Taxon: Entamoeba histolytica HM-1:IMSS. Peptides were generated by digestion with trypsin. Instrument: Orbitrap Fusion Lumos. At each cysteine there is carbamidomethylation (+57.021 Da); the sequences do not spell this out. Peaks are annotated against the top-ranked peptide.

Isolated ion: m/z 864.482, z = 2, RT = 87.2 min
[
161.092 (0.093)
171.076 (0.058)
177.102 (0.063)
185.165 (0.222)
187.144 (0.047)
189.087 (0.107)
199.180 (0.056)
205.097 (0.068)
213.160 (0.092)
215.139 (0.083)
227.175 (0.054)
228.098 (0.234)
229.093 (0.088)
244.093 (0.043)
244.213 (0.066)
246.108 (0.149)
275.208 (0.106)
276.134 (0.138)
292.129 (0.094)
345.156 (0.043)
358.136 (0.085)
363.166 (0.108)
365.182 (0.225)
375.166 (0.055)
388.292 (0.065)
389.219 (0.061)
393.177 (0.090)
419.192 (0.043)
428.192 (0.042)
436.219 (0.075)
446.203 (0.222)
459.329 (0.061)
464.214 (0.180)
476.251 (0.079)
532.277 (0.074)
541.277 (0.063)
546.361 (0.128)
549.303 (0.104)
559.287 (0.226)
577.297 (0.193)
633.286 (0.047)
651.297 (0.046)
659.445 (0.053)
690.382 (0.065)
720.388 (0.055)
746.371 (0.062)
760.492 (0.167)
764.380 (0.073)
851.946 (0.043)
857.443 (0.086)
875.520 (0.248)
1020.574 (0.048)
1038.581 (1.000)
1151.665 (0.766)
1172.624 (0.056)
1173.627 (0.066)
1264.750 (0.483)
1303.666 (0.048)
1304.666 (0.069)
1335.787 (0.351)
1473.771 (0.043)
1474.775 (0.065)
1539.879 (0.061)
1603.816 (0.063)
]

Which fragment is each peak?
161.092 a2, 171.076 b2-H2O, 177.102 internal GF-CO, 187.144 internal TL-CO, 189.087 b2, 199.180 internal LI-CO, 205.097 internal GF, 215.139 internal TL, 227.175 internal LI, 228.098 b3-H2O, 246.108 b3, 275.208 y2, 276.134 internal GFA, 292.129 internal SGF, 363.166 internal SGFA, 365.182 a4, 375.166 b4-H2O, 388.292 y3, 389.219 internal GFAL, 393.177 b4, 436.219 a5, 446.203 b5-H2O, 459.329 y4, 464.214 b5, 546.361 y5, 549.303 a6, 559.287 b6-H2O, 577.297 b6, 659.445 y6, 690.382 b7, 760.492 y7, 875.520 y8, 1020.574 y9-H2O, 1038.581 y9, 1151.665 y10, 1264.750 y11, 1335.787 y12, 1539.879 y14

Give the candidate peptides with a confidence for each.
#1 TSGFALIYDTLSALKK	almost certain, 99%
Another precursor seems to contribute: VINNEFGIVEGLMTTIHATTATQK (3+), giving 213.160 b2, 720.388 y7, 857.443 y8, 1172.624 y11, 1303.666 y12, 1473.771 y14